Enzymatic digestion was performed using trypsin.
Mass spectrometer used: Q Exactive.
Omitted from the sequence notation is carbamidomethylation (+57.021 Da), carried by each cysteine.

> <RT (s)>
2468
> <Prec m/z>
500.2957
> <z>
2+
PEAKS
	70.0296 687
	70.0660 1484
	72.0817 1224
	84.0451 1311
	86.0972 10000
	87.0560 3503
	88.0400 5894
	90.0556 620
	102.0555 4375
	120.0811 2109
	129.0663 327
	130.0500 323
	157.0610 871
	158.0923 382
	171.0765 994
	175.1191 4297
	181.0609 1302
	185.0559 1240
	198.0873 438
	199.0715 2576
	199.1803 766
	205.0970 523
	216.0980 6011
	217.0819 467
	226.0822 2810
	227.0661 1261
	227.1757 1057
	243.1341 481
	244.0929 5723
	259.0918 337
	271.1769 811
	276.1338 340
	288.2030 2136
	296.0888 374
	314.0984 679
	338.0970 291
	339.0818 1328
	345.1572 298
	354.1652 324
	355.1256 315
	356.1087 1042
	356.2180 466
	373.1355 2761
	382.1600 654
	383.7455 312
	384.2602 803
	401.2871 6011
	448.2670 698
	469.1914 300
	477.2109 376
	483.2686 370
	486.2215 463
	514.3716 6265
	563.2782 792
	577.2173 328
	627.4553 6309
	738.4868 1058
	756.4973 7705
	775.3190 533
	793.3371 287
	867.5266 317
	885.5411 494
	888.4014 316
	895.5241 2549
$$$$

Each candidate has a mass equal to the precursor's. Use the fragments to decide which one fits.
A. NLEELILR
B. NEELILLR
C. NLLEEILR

The answer is B, NEELILLR. Match counts for b and y ions: 6 for A, 10 for B and 4 for C.

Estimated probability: 0.99
Assignments:
| m/z | ion |
|---|---|
| 84.0451 | imm E-H2O |
| 86.0972 | imm L/I |
| 87.0560 | a1+ |
| 102.0555 | imm E |
| 158.0923 | y1-NH3+ |
| 175.1191 | y1+ |
| 199.1803 | LI-CO internal |
| 216.0980 | a2+ |
| 226.0822 | b2-H2O+ |
| 227.0661 | b2-NH3+ |
| 227.1757 | LI internal |
| 243.1341 | EL internal |
| 244.0929 | b2+ |
| 259.0918 | EE internal |
| 271.1769 | y2-NH3+ |
| 288.2030 | y2+ |
| 355.1256 | b3-H2O+ |
| 356.1087 | b3-NH3+ |
| 356.2180 | ELI internal |
| 373.1355 | b3+ |
| 384.2602 | y3-NH3+ |
| 401.2871 | y3+ |
| 469.1914 | b4-NH3+ |
| 486.2215 | b4+ |
| 514.3716 | y4+ |
| 627.4553 | y5+ |
| 738.4868 | y6-H2O+ |
| 756.4973 | y6+ |
| 867.5266 | y7-H2O+ |
| 885.5411 | y7+ |